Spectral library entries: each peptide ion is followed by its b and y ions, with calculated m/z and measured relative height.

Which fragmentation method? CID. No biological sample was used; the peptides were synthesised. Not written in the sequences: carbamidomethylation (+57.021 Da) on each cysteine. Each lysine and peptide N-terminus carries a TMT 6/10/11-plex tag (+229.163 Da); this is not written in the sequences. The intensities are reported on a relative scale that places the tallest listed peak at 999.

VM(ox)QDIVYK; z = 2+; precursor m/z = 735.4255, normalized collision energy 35
329.239[320] "b1"
376.276[519] "y1"
433.763[20] "y5++"
476.274[90] "b2"
497.792[20] "y6++"
539.339[599] "y2"
571.310[40] "y7++"
604.333[80] "b3"
638.407[490] "y3"
719.360[609] "b4"
751.492[999] "y4"
832.444[180] "b5"
866.518[210] "y5"
931.512[250] "b6"
994.577[170] "y6"
1094.575[210] "b7"
1141.612[200] "y7"

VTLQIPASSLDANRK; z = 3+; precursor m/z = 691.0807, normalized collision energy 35
323.714[10] "y3++"
329.239[190] "b1"
359.232[639] "y4++"
376.276[140] "y1"
416.746[40] "y5++"
430.286[140] "b2"
473.288[30] "y6++"
516.804[30] "y7++"
532.377[10] "y2"
543.370[180] "b3"
560.320[120] "y8++"
595.838[20] "y9++"
644.365[999] "y10++"
646.420[30] "y3"
671.429[589] "b4"
700.907[140] "y11++"
717.457[140] "y4"
764.936[230] "y12++"
784.513[589] "b5"
821.478[220] "y13++"
832.484[70] "y5"
848.483[80] "b14++"
872.002[899] "y14++"
945.568[20] "y6"
952.603[30] "b7"
1032.600[40] "y7"
1039.635[20] "b8"
1119.632[40] "y8"
1126.667[10] "b9"
1190.669[30] "y9"
1287.722[360] "y10"
1354.778[140] "b11"
1400.806[20] "y11"

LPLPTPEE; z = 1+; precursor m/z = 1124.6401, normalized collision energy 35
343.254[140] "b1"
374.156[270] "y3"
440.307[80] "b2"
475.203[30] "y4"
553.391[679] "b3"
572.256[460] "y5"
650.444[30] "b4"
685.340[40] "y6"
751.492[659] "b5"
782.393[999] "y7"
977.587[290] "b7"

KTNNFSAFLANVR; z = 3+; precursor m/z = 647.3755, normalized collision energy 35
230.137[274] "y4++"
274.187[48] "y2"
286.679[16] "y5++"
294.218[32] "b1++"
344.742[48] "b2++"
360.214[16] "y6++"
388.230[48] "y3"
401.763[193] "b3++"
439.248[32] "y8++"
459.267[693] "y4"
512.782[64] "y9++"
532.319[644] "b5++"
569.804[81] "y10++"
572.352[274] "y5"
575.835[596] "b6++"
587.428[177] "b1"
611.353[999] "b7++"
626.825[500] "y11++"
677.349[64] "y12++"
684.887[758] "b8++"
688.476[48] "b2"
719.420[467] "y6"
741.429[500] "b9++"
776.948[548] "b10++"
790.457[419] "y7"
802.519[48] "b3"
833.969[693] "b11++"
877.489[516] "y8"
883.504[435] "b12++"
916.562[64] "b4"
1024.557[145] "y9"
1063.630[64] "b5"
1138.600[193] "y10"
1150.662[16] "b6"
1221.699[32] "b7"
1252.643[32] "y11"
1353.691[48] "y12"

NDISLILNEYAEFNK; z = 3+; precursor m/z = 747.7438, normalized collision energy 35
344.213[10] "b1"
376.276[500] "y1"
419.237[50] "y5++"
459.240[20] "b2"
490.319[999] "y2"
500.769[120] "y6++"
565.290[40] "y7++"
572.324[360] "b3"
622.311[240] "y8++"
637.387[750] "y3"
659.356[110] "b4"
678.854[80] "y9++"
735.396[270] "y10++"
766.430[420] "y4"
772.440[250] "b5"
791.938[50] "y11++"
835.454[50] "y12++"
837.467[390] "y5"
885.524[680] "b6"
891.996[30] "y13++"
949.509[40] "y14++"
998.608[420] "b7"
1000.530[180] "y6"
1112.651[160] "b8"
1129.573[40] "y7"
1241.694[230] "b9"
1243.616[70] "y8"
1404.757[100] "b10"
1475.794[20] "b11"
1604.837[20] "b12"

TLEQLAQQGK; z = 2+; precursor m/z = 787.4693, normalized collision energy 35
331.218[250] "b1"
376.276[200] "y1"
433.297[639] "y2"
444.302[280] "b2"
501.301[20] "y7++"
561.356[440] "y3"
573.345[849] "b3"
622.364[20] "y9++"
689.414[519] "y4"
701.403[889] "b4"
760.451[999] "y5"
814.487[689] "b5"
873.536[490] "y6"
885.524[609] "b6"
1001.594[529] "y7"
1013.583[460] "b7"
1130.637[400] "y8"
1141.641[340] "b8"
1198.663[120] "b9"
1243.721[290] "y9"

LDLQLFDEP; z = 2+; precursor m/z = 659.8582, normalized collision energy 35
245.113[260] "y2"
343.254[20] "b1"
360.140[60] "y3"
458.281[20] "b2"
507.209[130] "y4"
571.365[70] "b3"
620.293[90] "y5"
699.424[420] "b4"
748.351[10] "y6"
812.508[829] "b5"
861.435[10] "y7"
959.576[639] "b6"
1074.603[190] "b7"
1203.646[999] "b8"

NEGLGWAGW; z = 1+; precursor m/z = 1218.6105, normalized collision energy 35
344.213[20] "b1"
473.256[200] "b2"
530.277[190] "b3"
643.361[310] "b4"
700.383[470] "b5"
746.362[10] "y7"
875.405[10] "y8"
886.462[859] "b6"
957.499[999] "b7"
1014.521[539] "b8"

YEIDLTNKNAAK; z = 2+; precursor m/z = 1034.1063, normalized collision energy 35
376.276[140] "y1"
393.234[90] "b1"
447.313[60] "y2"
518.350[90] "y3"
522.276[260] "b2"
552.351[20] "y6++"
602.874[60] "y7++"
632.393[120] "y4"
635.360[140] "b3"
659.416[779] "y8++"
716.930[100] "y9++"
718.414[40] "b8++"
750.387[999] "b4"
773.472[260] "y10++"
775.435[140] "b9++"
810.953[140] "b10++"
837.993[160] "y11++"
846.472[220] "b11++"
863.471[190] "b5"
964.519[110] "b6"
989.651[170] "y5"
1078.562[80] "b7"
1103.694[180] "y6"
1204.741[310] "y7"
1317.825[779] "y8"
1432.852[320] "y9"
1435.820[110] "b8"
1545.937[140] "y10"
1549.863[100] "b9"
1620.900[80] "b10"
1674.979[110] "y11"
1691.937[180] "b11"

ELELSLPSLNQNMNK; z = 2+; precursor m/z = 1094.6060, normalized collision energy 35
359.213[40] "b1"
376.276[60] "y1"
472.297[70] "b2"
490.319[40] "y2"
601.339[230] "b3"
621.359[40] "y3"
637.840[10] "y9++"
694.382[10] "y10++"
714.424[210] "b4"
735.402[50] "y4"
794.440[40] "y12++"
801.456[360] "b5"
863.461[40] "y5"
914.540[310] "b6"
915.503[100] "y14++"
977.504[110] "y6"
1011.592[30] "b7"
1177.620[60] "y8"
1211.708[20] "b9"
1274.672[999] "y9"
1325.751[30] "b10"
1387.756[120] "y10"
1453.810[20] "b11"
1474.789[170] "y11"
1567.853[20] "b12"
1587.873[80] "y12"
1698.893[20] "b13"
1716.915[30] "y13"
1812.936[40] "b14"
1829.999[20] "y14"

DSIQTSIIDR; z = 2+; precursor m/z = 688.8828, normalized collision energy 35
290.146[40] "y2"
345.197[709] "b1"
352.701[10] "y6++"
403.230[40] "y3"
432.229[160] "b2"
473.272[20] "y8++"
516.314[80] "y4"
545.313[200] "b3"
603.346[90] "y5"
673.372[380] "b4"
704.394[100] "y6"
774.419[130] "b5"
832.452[140] "y7"
861.452[170] "b6"
945.536[120] "y8"
974.536[180] "b7"
1032.568[999] "y9"
1087.620[130] "b8"
1202.647[609] "b9"

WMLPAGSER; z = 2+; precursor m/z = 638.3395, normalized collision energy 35
304.162[20] "y2"
391.194[10] "y3"
416.250[490] "b1"
430.718[70] "y8++"
448.215[50] "y4"
519.252[150] "y5"
547.290[839] "b2"
616.305[959] "y6"
660.374[999] "b3"
729.389[420] "y7"
757.427[40] "b4"
828.464[240] "b5"
860.429[819] "y8"
885.485[150] "b6"
972.517[120] "b7"
1101.560[300] "b8"